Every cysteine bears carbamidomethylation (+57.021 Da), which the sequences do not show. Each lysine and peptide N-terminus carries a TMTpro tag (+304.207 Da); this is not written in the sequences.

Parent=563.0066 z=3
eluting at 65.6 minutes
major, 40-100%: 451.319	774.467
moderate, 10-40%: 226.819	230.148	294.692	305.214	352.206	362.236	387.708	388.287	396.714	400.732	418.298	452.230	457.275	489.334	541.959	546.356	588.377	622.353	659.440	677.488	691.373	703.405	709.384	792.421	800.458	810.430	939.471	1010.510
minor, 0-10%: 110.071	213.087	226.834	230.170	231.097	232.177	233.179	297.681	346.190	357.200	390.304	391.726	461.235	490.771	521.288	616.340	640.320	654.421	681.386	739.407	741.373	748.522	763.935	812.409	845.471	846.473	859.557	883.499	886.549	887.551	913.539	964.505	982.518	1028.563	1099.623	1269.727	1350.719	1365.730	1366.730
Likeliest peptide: IAGIN(deam)IPDHK
Estimated confidence: 0.99
Formula: C64[13C]14H129N15[15N]4O21 | Precursor mass error: +1.1 ppm | Explained intensity: 56% | Cleavages seen: 9 of 9 | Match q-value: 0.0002 | Precursor neutral mass: 1685.998 Da | Stretches of unproven order: none
Annotated peaks:
451.319  y1
588.377  y2
294.692  y2++
703.405  y3
352.206  y3++
800.458  y4
400.732  y4++
913.539  y5
457.275  y5++
1028.563  y6
418.298  b1
489.334  b2
546.356  b3
659.440  b4
774.467  b5
887.551  b6
1099.623  b8
391.726  y4-H2O++
390.304  a1
859.557  a6
213.087  int. PD
110.071  imm. H
305.214  tag ion

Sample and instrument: The protease here was trypsin. The experiment used Orbitrap Fusion Lumos as its mass spectrometer.